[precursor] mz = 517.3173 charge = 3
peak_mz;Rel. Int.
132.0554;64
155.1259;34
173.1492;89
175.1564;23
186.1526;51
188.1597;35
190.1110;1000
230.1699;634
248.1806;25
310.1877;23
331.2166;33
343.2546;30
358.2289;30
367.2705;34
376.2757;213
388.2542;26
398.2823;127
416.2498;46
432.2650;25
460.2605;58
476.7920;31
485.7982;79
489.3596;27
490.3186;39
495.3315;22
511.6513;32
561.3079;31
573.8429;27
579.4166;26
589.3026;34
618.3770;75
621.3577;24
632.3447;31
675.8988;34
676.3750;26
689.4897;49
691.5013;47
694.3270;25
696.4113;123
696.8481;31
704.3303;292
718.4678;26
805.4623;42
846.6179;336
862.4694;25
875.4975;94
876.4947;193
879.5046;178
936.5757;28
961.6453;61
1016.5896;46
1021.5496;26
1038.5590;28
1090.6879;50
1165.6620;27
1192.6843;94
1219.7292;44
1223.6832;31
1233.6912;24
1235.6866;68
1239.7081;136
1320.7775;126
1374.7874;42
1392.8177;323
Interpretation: (+229.16)-TEEDLK(+229.16)K(+229.16)
Probability: 98%
Lower-ranked matches: none
Modified residues: a TMT 6/10/11-plex tag on the N-terminus, a TMT 6/10/11-plex tag on K6 and a TMT 6/10/11-plex tag on K7 | Elemental formula: C60[13C]12H123N12[15N]3O21 | Precursor error: -2.0 ppm | Explained intensity: 32% | Backbone bonds with an ion: 6 of 6 | Precursor neutral mass: 1548.930 Da | Order taken from the database: none
Explained peaks: 376.2757 is y1 | 367.2705 is y2++ | 846.6179 is y3 | 961.6453 is y4 | 1090.6879 is y5 | 1219.7292 is y6 | 331.2166 is b1 | 460.2605 is b2 | 589.3026 is b3 | 704.3303 is b4 | 432.2650 is a2 | 561.3079 is a3 | 230.1699 is whole tag

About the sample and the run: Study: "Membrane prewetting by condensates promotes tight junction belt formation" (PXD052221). The sample under study is from Canis lupus familiaris. Experimental condition: strain: MDCK-II. The enzyme used for digestion was trypsin. Source instrument: Orbitrap Fusion Lumos.